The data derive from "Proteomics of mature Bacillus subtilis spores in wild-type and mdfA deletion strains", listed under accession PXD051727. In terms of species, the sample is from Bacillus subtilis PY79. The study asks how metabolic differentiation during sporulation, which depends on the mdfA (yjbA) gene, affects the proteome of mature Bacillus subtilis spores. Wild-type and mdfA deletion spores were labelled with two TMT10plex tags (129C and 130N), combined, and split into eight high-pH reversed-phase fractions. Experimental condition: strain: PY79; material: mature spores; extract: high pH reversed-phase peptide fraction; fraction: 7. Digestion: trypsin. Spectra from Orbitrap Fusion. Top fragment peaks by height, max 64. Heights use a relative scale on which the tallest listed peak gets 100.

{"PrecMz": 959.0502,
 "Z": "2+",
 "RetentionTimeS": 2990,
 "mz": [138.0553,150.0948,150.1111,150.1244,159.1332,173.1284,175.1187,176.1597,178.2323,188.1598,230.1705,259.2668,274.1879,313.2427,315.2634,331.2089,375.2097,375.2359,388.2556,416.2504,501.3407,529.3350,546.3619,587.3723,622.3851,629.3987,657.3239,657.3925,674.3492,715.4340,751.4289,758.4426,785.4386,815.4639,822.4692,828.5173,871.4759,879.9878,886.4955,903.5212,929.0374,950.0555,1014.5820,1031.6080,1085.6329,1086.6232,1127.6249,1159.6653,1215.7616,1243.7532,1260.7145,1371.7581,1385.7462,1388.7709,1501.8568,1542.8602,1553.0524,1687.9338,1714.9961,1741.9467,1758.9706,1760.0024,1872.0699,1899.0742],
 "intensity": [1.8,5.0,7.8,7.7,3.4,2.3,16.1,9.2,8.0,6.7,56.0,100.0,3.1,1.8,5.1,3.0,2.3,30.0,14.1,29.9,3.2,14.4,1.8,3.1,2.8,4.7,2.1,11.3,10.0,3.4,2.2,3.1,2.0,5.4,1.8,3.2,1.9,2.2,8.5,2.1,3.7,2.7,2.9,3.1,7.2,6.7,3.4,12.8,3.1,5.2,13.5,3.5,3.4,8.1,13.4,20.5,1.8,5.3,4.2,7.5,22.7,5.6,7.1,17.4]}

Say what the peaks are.
230.1705 → cleaved tag
375.2359 → y(3)+
416.2504 → b(1)+
1542.8602 → b(10)+
175.1187 → y(1)+
529.3350 → b(2)+
388.2556 → a(1)+
1260.7145 → y(10)+
1501.8568 → y(12)+
1159.6653 → y(9)+
657.3925 → b(3)+
674.3492 → y(6)+
886.4955 → b(6)+
1388.7709 → y(11)+
815.4639 → b(5)+
1243.7532 → b(7)+
629.3987 → a(3)+
1371.7581 → y(11)-NH3+
501.3407 → a(2)+
1215.7616 → a(7)+
587.3723 → TGAK[+229.1629] internal
758.4426 → b(4)+
274.1879 → y(2)+
1031.6080 → y(7)+
1014.5820 → y(7)-NH3+
622.3851 → b(7)++
950.0555 → parent-H2O++
751.4289 → y(12)++
657.3239 → y(6)-NH3+
822.4692 → b(11)++

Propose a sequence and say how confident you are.
#1 [+229.1629]-WLQTGAK[+229.1629]PSDTVR, 99%

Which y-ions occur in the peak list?
y1, y2, y3, y6, y7, y9, y10, y11 and y12.